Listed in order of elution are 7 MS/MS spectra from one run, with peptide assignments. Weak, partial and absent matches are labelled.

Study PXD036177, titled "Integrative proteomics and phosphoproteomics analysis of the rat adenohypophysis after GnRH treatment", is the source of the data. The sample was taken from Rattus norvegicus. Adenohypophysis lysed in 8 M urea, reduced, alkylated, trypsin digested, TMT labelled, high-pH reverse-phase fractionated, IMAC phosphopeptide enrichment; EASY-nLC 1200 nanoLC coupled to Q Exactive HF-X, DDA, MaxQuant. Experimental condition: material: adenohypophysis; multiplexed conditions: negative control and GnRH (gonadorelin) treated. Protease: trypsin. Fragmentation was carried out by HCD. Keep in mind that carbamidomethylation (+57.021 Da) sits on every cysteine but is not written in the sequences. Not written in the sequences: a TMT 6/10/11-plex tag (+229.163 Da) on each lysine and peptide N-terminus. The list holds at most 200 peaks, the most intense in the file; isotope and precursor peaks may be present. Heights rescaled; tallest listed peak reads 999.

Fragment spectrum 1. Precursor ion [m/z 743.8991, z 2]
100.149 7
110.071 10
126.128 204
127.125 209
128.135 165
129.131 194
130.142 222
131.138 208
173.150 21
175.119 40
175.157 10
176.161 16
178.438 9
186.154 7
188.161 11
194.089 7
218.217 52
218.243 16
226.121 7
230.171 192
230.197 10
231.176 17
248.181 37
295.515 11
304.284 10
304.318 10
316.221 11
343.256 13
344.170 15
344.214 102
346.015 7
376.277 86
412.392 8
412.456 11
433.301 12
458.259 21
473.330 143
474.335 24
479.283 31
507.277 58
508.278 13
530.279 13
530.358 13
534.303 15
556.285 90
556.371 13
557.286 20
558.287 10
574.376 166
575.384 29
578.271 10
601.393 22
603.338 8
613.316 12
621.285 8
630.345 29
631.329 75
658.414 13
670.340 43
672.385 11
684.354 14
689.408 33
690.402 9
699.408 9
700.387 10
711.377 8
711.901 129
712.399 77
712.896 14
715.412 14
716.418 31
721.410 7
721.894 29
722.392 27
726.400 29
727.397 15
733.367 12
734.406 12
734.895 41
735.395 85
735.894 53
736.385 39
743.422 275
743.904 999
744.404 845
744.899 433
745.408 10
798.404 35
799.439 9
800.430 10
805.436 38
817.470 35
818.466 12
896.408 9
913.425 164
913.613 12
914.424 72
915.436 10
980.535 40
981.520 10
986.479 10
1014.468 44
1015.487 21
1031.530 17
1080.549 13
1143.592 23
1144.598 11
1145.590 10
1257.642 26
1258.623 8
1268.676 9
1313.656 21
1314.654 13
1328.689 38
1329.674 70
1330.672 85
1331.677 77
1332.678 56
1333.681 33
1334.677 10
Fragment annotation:
126.128 reporter
127.125 reporter
128.135 reporter
129.131 reporter
130.142 reporter
131.138 reporter
230.171 cleaved tag
231.176 cleaved tag isotope
316.221 a1
344.214 b1
376.277 y1
473.330 y2
474.335 y2 isotope
479.283 a2
507.277 b2
508.278 b2 isotope
556.371 y3-H2O
574.376 y3
575.384 y3 isotope
670.340 b3
672.385 y4-NH3
689.408 y4
734.895 prec-H2O²⁺
735.395 prec-NH3²⁺
735.894 prec-NH3²⁺ isotope
743.904 prec²⁺
744.404 prec²⁺ isotope
744.899 prec²⁺ 2nd isotope
745.408 prec²⁺ 3rd isotope
798.404 b4
799.439 y5-H2O
800.430 y5-NH3
817.470 y5
896.408 b5-NH3
913.425 b5
914.424 b5 isotope
980.535 y6
986.479 a6
1014.468 b6
1143.592 y7
1144.598 y7 isotope
Best candidate: NYYQDTPK
Assignment confidence: 99%
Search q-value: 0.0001; Residues the ladder does not order: none

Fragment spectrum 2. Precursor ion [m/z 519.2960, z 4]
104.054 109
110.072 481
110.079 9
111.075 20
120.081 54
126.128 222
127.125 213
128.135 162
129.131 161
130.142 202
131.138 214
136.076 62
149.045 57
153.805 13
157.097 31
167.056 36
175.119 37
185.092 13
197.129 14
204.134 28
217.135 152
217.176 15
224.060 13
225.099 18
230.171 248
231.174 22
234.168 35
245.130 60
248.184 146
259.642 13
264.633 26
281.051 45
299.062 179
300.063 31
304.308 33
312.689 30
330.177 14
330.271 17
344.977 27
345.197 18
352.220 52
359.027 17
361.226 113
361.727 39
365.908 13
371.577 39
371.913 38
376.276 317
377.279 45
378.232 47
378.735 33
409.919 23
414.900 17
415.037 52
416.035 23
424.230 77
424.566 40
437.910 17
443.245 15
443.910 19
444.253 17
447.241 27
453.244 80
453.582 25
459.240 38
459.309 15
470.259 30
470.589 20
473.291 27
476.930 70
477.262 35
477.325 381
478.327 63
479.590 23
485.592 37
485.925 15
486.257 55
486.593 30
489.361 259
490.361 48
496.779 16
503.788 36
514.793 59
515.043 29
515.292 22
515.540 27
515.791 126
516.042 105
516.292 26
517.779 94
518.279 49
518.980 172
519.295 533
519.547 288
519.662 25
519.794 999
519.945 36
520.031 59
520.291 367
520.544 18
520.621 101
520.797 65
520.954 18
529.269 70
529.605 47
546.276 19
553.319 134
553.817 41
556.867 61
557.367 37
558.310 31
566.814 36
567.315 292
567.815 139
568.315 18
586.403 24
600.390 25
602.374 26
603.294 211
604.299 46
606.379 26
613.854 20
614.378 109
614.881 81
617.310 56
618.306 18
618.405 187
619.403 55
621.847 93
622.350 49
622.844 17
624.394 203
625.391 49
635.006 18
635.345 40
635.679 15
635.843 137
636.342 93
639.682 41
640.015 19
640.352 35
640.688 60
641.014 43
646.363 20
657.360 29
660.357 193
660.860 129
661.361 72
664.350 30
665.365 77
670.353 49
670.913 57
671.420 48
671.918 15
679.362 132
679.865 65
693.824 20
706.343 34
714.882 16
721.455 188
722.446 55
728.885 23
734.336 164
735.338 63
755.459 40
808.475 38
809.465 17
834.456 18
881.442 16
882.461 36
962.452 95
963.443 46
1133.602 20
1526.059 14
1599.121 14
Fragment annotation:
104.054 immonium M
110.072 immonium H
111.075 immonium H isotope
126.128 reporter
127.125 reporter
128.135 reporter
129.131 reporter
130.142 reporter
131.138 reporter
230.171 cleaved tag
231.174 cleaved tag isotope
345.197 b1
371.577 y5³⁺
371.913 y5³⁺ isotope
376.276 y1
377.279 y1 isotope
378.232 y4²⁺
378.735 y4²⁺ isotope
409.919 y6³⁺
459.240 b2
486.257 b9³⁺
486.593 b9³⁺ isotope
489.361 y2
490.361 y2 isotope
514.793 prec-H2O⁴⁺
515.043 prec-NH3⁴⁺
515.292 prec-NH3⁴⁺ isotope
515.540 prec-NH3⁴⁺ 2nd isotope
519.295 prec⁴⁺
519.547 prec⁴⁺ isotope
529.269 b10³⁺
529.605 b10³⁺ isotope
546.276 b3
556.867 y5²⁺
557.367 y5²⁺ isotope
600.390 y3-H2O
603.294 b4
604.299 b4 isotope
614.378 y6²⁺
614.881 y6²⁺ isotope
618.405 y3
619.403 y3 isotope
660.357 b8²⁺
660.860 b8²⁺ isotope
661.361 b8²⁺ 2nd isotope
670.913 y7²⁺
671.420 y7²⁺ isotope
671.918 y7²⁺ 2nd isotope
706.343 a5
728.885 b9²⁺
734.336 b5
735.338 b5 isotope
755.459 y4
808.475 y10²⁺
962.452 b7
Best candidate: DNSGMIDKHELK
Assignment confidence: 99%
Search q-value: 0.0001; Residues the ladder does not order: none

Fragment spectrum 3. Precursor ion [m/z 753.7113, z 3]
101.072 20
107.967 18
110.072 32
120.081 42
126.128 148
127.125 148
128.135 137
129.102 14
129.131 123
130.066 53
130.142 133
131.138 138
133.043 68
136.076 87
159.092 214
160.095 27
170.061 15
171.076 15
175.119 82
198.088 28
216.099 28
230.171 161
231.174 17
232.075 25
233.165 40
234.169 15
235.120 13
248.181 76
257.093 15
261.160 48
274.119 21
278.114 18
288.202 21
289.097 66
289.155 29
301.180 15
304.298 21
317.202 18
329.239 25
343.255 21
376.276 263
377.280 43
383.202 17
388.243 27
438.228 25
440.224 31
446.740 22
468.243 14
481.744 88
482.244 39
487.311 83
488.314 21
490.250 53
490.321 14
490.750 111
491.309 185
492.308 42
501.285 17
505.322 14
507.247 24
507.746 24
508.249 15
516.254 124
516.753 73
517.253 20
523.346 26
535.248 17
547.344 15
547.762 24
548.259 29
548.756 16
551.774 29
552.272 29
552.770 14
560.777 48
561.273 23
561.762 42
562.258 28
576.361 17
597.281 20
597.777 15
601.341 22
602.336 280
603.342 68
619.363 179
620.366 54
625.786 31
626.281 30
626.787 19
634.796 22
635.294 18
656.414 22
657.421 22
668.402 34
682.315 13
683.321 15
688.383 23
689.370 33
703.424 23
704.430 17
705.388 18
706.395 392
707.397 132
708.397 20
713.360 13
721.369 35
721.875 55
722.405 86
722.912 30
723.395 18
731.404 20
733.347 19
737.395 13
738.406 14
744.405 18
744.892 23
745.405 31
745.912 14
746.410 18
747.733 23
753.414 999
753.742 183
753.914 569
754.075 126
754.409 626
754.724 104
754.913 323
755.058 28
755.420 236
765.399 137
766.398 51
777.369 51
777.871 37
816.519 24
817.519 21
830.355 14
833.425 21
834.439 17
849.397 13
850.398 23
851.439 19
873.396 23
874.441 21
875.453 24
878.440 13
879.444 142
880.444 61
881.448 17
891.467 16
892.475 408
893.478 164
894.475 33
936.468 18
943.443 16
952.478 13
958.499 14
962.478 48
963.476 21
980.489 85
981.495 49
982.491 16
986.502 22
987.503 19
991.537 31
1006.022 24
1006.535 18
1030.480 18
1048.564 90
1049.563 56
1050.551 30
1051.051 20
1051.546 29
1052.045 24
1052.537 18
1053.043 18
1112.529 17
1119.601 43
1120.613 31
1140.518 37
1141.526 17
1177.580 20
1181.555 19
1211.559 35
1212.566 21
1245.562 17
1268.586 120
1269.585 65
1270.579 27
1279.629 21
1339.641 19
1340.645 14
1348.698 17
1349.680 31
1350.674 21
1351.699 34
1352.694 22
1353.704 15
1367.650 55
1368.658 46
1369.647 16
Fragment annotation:
101.072 immonium Q
126.128 reporter
127.125 reporter
128.135 reporter
129.131 reporter
130.142 reporter
131.138 reporter
133.043 immonium C(cam)
136.076 immonium Y
159.092 immonium W
160.095 immonium W isotope
198.088 internal NT-H2O
216.099 internal NT
230.171 cleaved tag
231.174 cleaved tag isotope
232.075 internal CA
274.119 internal WS
278.114 internal YN
289.097 internal CAG
301.180 y3-H2O²⁺
317.202 b1
376.276 y1
377.280 y1 isotope
388.243 b2
438.228 y5-NH3²⁺
446.740 y5²⁺
487.311 b3
488.314 b3 isotope
491.309 y2
492.308 y2 isotope
602.336 b4
603.342 b4 isotope
619.363 y3
620.366 y3 isotope
688.383 y4-H2O
689.370 y4-NH3
706.395 y4
707.397 y4 isotope
708.397 y4 2nd isotope
765.399 b5
766.398 b5 isotope
875.453 y5-NH3
879.444 b6
880.444 b6 isotope
881.448 b6 2nd isotope
892.475 y5
893.478 y5 isotope
894.475 y5 2nd isotope
962.478 b7-H2O
963.476 b7-H2O isotope
980.489 b7
981.495 b7 isotope
982.491 b7 2nd isotope
991.537 y6
1048.564 y7
1049.563 y7 isotope
1112.529 a8
1119.601 y8
1120.613 y8 isotope
1140.518 b8
1141.526 b8 isotope
1211.559 b9
1212.566 b9 isotope
1268.586 b10
1269.585 b10 isotope
1270.579 b10 2nd isotope
1279.629 y9
1367.650 b11
1368.658 b11 isotope
Best candidate: SAVDYNTCAGVWSQDK
Assignment confidence: 99%
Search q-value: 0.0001; Residues the ladder does not order: none

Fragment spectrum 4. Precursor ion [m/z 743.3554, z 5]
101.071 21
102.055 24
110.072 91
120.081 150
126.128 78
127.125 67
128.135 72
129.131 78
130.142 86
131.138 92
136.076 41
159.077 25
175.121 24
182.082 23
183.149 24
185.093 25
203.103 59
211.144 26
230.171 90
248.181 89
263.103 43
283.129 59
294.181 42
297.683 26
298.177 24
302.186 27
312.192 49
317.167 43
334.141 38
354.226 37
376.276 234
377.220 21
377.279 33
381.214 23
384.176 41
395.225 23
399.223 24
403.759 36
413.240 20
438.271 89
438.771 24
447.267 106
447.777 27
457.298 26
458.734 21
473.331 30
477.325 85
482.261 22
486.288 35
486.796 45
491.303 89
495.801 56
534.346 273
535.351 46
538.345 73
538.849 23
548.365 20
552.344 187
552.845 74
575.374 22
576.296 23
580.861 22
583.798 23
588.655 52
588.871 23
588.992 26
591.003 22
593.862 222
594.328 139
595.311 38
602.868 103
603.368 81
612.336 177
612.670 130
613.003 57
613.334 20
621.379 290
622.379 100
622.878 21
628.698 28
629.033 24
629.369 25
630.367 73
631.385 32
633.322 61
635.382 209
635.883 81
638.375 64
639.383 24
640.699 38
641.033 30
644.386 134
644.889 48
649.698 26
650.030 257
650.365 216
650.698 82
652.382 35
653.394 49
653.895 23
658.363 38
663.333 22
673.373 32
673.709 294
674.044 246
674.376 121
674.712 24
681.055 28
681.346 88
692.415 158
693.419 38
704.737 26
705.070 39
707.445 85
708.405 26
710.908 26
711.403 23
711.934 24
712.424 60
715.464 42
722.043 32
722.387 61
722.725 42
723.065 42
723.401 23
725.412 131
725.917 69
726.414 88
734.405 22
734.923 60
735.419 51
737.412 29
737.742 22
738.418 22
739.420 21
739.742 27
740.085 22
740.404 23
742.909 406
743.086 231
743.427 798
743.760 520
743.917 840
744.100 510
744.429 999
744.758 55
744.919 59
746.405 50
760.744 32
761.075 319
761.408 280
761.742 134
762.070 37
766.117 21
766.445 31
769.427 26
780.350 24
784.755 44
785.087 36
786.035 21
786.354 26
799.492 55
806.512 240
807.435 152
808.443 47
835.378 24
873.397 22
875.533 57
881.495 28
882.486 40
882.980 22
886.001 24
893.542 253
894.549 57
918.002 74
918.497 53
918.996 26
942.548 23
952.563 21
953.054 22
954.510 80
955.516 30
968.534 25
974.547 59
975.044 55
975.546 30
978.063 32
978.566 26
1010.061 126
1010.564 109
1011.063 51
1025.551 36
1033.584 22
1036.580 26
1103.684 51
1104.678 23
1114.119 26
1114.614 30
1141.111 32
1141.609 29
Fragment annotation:
101.071 immonium Q
102.055 immonium E
110.072 immonium H
120.081 immonium F
126.128 reporter
127.125 reporter
128.135 reporter
129.131 reporter
130.142 reporter
131.138 reporter
230.171 cleaved tag
376.276 y1
377.279 y1 isotope
458.734 b6²⁺
491.303 y2
638.375 y3
639.383 y3 isotope
725.412 y4
726.414 y4 isotope
739.742 prec-H2O⁵⁺
769.427 b5
807.435 y5-NH3
808.443 y5-NH3 isotope
881.495 y6
968.534 y7
Best candidate: MTVAHM(ox)WFDNQIHEADTTENQSGVSFDK
Assignment confidence: 75%
Close rivals: M(ox)TVAHMWFDNQIHEADTTENQSGVSFDK (15%)
The doubt is over which residue is modified.

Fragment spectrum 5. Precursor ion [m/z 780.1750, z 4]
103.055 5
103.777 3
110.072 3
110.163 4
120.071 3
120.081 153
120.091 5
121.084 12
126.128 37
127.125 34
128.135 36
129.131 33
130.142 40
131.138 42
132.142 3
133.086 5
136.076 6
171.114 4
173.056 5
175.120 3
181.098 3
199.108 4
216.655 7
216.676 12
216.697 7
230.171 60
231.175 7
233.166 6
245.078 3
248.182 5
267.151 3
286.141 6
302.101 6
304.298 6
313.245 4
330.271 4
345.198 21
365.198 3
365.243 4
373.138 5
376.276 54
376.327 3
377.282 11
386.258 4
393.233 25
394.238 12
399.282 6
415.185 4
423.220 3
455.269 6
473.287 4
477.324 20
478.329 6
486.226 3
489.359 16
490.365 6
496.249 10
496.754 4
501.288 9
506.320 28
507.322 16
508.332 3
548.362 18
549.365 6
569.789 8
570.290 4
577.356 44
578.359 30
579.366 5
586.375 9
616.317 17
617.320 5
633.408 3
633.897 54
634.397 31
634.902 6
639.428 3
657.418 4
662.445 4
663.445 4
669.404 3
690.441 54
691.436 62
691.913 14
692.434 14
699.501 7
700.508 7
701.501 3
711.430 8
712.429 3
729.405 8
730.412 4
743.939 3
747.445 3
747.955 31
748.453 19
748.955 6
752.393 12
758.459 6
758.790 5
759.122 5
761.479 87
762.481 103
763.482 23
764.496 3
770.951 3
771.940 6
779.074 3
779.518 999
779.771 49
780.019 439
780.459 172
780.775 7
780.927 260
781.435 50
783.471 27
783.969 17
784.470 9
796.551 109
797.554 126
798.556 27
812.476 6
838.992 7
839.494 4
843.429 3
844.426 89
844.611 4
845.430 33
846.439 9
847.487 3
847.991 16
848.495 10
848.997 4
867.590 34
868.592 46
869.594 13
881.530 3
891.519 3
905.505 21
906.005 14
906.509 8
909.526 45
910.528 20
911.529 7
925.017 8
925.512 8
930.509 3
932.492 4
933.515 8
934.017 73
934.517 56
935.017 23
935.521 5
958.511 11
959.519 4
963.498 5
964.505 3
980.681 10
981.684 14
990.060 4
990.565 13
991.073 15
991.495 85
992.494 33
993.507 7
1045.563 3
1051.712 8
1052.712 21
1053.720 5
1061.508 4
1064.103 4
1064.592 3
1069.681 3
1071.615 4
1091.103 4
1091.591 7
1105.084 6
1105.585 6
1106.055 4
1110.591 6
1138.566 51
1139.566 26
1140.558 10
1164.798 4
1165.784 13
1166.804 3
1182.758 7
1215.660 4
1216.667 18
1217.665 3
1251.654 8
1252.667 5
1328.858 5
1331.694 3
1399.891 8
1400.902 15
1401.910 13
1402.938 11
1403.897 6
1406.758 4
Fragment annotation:
120.081 immonium F
121.084 immonium F isotope
126.128 reporter
127.125 reporter
128.135 reporter
129.131 reporter
130.142 reporter
131.138 reporter
132.142 reporter isotope
136.076 immonium Y
171.114 internal IG
173.056 internal GD
181.098 internal PT-H2O
199.108 internal PT
230.171 cleaved tag
231.175 cleaved tag isotope
245.078 internal DE
286.141 internal IGD
302.101 internal GDE
373.138 internal GDEA
376.276 y1
377.282 y1 isotope
386.258 b2
415.185 internal IGDE
455.269 y6²⁺
473.287 a3
477.324 y2
478.329 y2 isotope
501.288 b3
548.362 y3
549.365 y3 isotope
586.375 internal IDK
616.317 b4
617.320 b4 isotope
633.897 y7²⁺
634.397 y7²⁺ isotope
634.902 y7²⁺ 2nd isotope
657.418 internal AIDK
711.430 y4
712.429 y4 isotope
729.405 b5
730.412 b5 isotope
747.955 y9²⁺
748.453 y9²⁺ isotope
748.955 y9²⁺ 2nd isotope
783.471 y10²⁺
783.969 y10²⁺ isotope
784.470 y10²⁺ 2nd isotope
812.476 y5
838.992 y11-H2O²⁺
839.494 y11-H2O²⁺ isotope
844.426 b6
845.430 b6 isotope
846.439 b6 2nd isotope
847.991 y11²⁺
848.495 y11²⁺ isotope
848.997 y11²⁺ 2nd isotope
891.519 y6-H2O
905.505 y12²⁺
906.005 y12²⁺ isotope
906.509 y12²⁺ 2nd isotope
909.526 y6
910.528 y6 isotope
911.529 y6 2nd isotope
925.017 y13-H2O²⁺
925.512 y13-H2O²⁺ isotope
934.017 y13²⁺
934.517 y13²⁺ isotope
935.017 y13²⁺ 2nd isotope
935.521 y13²⁺ 3rd isotope
963.498 a7
964.505 a7 isotope
990.565 y14²⁺
991.073 y14²⁺ isotope
991.495 b7
992.494 b7 isotope
1064.103 y15²⁺
1105.084 b16²⁺
1105.585 b16²⁺ isotope
1138.566 b8
1139.566 b8 isotope
1251.654 b9
1252.667 b9 isotope
Best candidate: GVDDLDFFIGDEAIDKPTYATK
Assignment confidence: 99%
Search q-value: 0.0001; Residues the ladder does not order: G1-V2, I14-D15

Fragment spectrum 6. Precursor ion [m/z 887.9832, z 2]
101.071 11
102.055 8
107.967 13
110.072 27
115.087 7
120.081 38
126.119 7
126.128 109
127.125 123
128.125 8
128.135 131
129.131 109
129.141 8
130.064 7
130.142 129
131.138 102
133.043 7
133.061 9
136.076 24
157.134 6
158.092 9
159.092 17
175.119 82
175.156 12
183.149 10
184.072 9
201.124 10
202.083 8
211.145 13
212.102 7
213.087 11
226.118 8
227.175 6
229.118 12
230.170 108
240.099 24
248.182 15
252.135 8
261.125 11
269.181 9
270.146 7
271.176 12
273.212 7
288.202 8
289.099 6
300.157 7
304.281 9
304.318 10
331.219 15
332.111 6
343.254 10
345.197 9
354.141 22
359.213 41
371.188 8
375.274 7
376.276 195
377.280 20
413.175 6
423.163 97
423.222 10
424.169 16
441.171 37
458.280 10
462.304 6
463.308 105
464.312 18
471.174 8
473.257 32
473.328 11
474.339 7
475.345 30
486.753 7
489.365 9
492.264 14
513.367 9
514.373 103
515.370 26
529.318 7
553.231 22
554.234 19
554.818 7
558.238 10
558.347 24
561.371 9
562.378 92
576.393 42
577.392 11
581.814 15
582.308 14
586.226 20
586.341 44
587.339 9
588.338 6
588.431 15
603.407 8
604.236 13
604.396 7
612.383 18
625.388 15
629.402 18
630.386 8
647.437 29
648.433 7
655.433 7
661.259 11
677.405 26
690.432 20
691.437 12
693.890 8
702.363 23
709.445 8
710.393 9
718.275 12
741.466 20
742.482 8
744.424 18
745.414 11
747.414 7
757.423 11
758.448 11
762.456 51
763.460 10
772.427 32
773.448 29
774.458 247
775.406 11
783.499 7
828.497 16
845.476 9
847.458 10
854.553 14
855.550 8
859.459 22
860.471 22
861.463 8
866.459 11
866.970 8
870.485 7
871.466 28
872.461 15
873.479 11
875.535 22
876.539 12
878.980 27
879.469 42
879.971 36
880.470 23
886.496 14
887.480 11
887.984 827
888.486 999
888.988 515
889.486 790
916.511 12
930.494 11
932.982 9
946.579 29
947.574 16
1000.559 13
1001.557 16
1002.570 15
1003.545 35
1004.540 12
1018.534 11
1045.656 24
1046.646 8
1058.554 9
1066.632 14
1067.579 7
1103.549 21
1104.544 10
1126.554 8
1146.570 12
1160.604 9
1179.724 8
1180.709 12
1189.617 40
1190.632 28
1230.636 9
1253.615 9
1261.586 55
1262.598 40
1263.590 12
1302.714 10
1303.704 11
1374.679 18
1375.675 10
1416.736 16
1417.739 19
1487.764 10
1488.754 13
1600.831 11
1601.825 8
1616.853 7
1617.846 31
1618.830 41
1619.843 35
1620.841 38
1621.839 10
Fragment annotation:
102.055 immonium E
126.119 reporter
126.128 reporter
127.125 reporter
128.125 reporter
128.135 reporter
129.131 reporter
129.141 reporter
130.142 reporter
131.138 reporter
158.092 y1-NH3
159.092 immonium W
175.119 y1
230.170 cleaved tag
271.176 y2-NH3
288.202 y2
331.219 a1
332.111 internal SED
359.213 b1
473.257 b2
514.373 y4
558.347 a3
586.341 b3
587.339 b3 isotope
588.338 b3 2nd isotope
612.383 y5-NH3
629.402 y5
744.424 a4
758.448 y6
772.427 b4
845.476 y7
859.459 b5
878.980 prec-H2O²⁺
879.469 prec-NH3²⁺
879.971 prec-NH3²⁺ isotope
880.470 prec-NH3²⁺ 2nd isotope
887.984 prec²⁺
888.486 prec²⁺ isotope
888.988 prec²⁺ 2nd isotope
889.486 prec²⁺ 3rd isotope
916.511 y8
930.494 b6
1003.545 y9
1004.540 y9 isotope
1146.570 b8
1189.617 y10
1261.586 b9
1262.598 b9 isotope
1302.714 y11
1374.679 b10
1375.675 b10 isotope
1416.736 y12
1417.739 y12 isotope
1487.764 b11
1600.831 b12
1601.825 b12 isotope
Best candidate: ENLWSASEDLLLR
Assignment confidence: 99%
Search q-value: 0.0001; Residues the ladder does not order: none

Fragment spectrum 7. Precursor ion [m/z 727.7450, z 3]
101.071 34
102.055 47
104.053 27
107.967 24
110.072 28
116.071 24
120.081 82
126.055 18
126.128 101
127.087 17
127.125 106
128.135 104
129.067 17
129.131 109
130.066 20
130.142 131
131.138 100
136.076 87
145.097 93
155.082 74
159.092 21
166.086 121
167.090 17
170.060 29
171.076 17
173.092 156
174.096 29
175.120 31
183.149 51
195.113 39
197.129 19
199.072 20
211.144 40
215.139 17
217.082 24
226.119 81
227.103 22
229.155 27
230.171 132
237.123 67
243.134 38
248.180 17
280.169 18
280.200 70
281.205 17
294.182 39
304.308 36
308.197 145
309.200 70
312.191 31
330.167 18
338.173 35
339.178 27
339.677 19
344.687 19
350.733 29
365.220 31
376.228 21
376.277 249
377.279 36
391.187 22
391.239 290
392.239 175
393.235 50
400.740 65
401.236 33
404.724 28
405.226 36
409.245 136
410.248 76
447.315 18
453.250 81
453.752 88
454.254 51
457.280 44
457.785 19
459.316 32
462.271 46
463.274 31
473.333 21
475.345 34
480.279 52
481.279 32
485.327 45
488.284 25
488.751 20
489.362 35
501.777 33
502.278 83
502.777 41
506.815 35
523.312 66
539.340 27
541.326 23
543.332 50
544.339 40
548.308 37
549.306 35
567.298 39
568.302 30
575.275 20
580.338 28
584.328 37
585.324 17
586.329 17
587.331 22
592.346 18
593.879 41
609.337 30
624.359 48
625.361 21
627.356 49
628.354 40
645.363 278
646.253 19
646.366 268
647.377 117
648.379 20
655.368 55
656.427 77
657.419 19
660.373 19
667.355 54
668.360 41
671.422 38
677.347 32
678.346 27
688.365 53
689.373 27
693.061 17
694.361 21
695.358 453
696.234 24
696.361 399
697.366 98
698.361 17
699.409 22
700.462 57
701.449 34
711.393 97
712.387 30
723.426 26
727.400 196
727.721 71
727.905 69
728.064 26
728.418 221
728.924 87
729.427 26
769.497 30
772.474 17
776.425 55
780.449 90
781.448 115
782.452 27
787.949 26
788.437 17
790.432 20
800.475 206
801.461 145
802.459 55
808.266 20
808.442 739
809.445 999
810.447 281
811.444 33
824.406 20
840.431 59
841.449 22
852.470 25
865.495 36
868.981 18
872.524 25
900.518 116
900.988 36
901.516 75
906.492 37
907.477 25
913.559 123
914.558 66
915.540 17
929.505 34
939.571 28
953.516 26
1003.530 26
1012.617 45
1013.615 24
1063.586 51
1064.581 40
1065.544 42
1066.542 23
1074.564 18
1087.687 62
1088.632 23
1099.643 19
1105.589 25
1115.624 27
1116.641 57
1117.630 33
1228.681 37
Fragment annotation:
101.071 immonium Q
102.055 immonium E
104.053 immonium M
126.128 reporter
127.125 reporter
128.135 reporter
129.131 reporter
130.142 reporter
131.138 reporter
230.171 cleaved tag
376.277 y1
377.279 y1 isotope
459.316 y2-CH4SO
523.312 y2
624.359 y3
625.361 y3 isotope
671.422 b4
694.361 y4-NH3
711.393 y4
772.474 a5
800.475 b5
840.431 y5
913.559 b6
914.558 b6 isotope
953.516 y6
1012.617 b7
1013.615 b7 isotope
1065.544 y7-NH3
1066.542 y7-NH3 isotope
1099.643 b8
1105.589 y8-CH4SO
1228.681 b9
Best candidate: LLSQELVSELESTM(ox)K
Assignment confidence: 90%
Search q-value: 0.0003; Residues the ladder does not order: L1-Q4